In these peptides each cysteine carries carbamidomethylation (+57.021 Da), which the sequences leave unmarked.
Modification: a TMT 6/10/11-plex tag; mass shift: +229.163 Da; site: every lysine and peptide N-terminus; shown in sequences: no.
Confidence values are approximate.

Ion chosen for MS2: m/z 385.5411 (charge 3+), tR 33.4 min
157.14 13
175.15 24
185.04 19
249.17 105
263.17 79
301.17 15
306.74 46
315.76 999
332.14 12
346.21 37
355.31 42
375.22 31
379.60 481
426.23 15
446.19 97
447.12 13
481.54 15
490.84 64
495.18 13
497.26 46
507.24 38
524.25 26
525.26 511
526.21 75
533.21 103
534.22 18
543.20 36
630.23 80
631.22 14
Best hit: ASHPSAAER
Certainty: 0.99
Modifications: only the fixed ones
Elemental formula: C45[13C]4H80N15[15N]O16
Monoisotopic mass: 1153.6043 Da
Mass error: -2.4 ppm
Bond coverage: 5 of 8
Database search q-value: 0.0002
Protein: Mannosyl-oligosaccharide glucosidase (Mogs, O88941)
Protein positions: 585-593
Precursor neutral mass: 1153.601 Da
Peaks accounted for: {"y(1)": 175.15, "b(3)(2+)": 263.17, "b(1)": 301.17, "y(6)-H2O(2+)": 306.74, "y(6)(2+)": 315.76, "b(5)-H2O(2+)": 346.21, "b(5)(2+)": 355.31, "precursor-H2O(3+)": 379.60, "y(4)": 446.19, "y(4) isotope": 447.12, "b(8)(2+)": 490.84, "a(3)": 497.26, "b(3)-H2O": 507.24, "b(3)": 525.26, "b(3) isotope": 526.21, "y(5)": 533.21, "y(5) isotope": 534.22, "y(6)": 630.23, "y(6) isotope": 631.22}

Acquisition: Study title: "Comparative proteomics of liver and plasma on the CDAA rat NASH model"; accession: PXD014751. Taxonomy: Rattus norvegicus. The digest was prepared with trypsin. Mass spectrometer: Orbitrap Fusion Lumos. Fragmentation method: CID. Fragment tolerance: 0.5 m/z.